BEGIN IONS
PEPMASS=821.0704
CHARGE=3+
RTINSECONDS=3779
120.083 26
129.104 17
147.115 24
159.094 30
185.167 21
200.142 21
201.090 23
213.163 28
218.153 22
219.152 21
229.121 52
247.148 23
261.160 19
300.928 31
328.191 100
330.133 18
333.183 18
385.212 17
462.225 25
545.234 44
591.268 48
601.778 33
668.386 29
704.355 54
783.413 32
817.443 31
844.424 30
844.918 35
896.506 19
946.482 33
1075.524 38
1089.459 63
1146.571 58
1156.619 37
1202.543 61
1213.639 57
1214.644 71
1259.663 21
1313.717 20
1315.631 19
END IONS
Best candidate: WLMDHDYQIIAEELLEEDAK [firm]
Calculated mass: 2460.1519 Da
Precursor error: +15.2 ppm
Matched intensity: 51%
Protein: tRNA (Adenine(22)-N(1))-methyltransferase TrmK (RAK27_04770, A0AAW9JZA4)
Location: 135-154
Protein's organism: Carnobacterium maltaromaticum
Stretches of unproven order: W1-Q8
Assigned peaks: 1089.46 [b8], 1202.54 [b9], 1146.57 [y10], 704.36 [y6], 591.27 [y5], 545.23 [b8++], 1075.52 [y9], 946.48 [y8], 601.78 [b9++], 817.44 [y7], 159.09 [W immonium], 462.23 [y4], 147.12 [y1], 201.09 [int. AE], 218.15 [y2], 1259.66 [y11], 200.14 [y2-H2O], 1315.63 [b10], 330.13 [int. AEE], 333.18 [y3], 129.10 [y1-H2O]

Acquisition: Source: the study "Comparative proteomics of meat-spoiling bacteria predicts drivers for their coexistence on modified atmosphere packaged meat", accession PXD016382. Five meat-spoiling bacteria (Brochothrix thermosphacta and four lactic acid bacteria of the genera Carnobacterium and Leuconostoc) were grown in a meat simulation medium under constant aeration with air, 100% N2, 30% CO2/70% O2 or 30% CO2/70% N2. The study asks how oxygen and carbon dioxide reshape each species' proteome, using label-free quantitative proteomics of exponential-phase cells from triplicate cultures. Sample conditions: material: bacterial cells; medium: meat simulation medium; time: exponential growth phase. Digestion protease: trypsin. Instrument: Q Exactive HF-X, HCD.